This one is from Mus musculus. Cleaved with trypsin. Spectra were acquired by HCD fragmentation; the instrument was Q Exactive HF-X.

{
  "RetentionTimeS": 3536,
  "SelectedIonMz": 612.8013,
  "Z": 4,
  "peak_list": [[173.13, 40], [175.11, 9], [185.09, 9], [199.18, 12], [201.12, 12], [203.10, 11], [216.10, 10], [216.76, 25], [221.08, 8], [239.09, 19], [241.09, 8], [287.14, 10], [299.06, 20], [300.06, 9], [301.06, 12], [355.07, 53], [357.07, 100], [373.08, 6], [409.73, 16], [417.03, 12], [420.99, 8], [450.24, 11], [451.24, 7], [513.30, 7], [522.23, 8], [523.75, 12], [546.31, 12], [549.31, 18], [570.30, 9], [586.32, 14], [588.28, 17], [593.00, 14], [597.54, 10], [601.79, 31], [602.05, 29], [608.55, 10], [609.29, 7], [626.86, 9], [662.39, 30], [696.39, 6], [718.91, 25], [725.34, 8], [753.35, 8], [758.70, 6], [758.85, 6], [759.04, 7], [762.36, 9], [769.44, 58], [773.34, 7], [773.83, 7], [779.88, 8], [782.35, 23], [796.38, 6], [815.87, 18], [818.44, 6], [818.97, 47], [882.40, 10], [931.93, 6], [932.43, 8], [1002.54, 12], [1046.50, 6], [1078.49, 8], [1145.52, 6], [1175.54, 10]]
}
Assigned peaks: 818.44 is y7 | 409.73 is y7²⁺ | 782.35 is y13²⁺ | 882.40 is y15²⁺ | 931.93 is y16²⁺ | 201.12 is b2 | 586.32 is b6 | 773.34 is y13-H2O²⁺ | 773.83 is y13-NH3²⁺ | 173.13 is a2 | 608.55 is precursor-NH3⁴⁺ | 932.43 is y16²⁺ isotope
Peptide matches:
1. TVTNAVVTVPAYFNDSQRQATK + a calcium ion in place of two protons (+37.947 Da) (site open) [40%]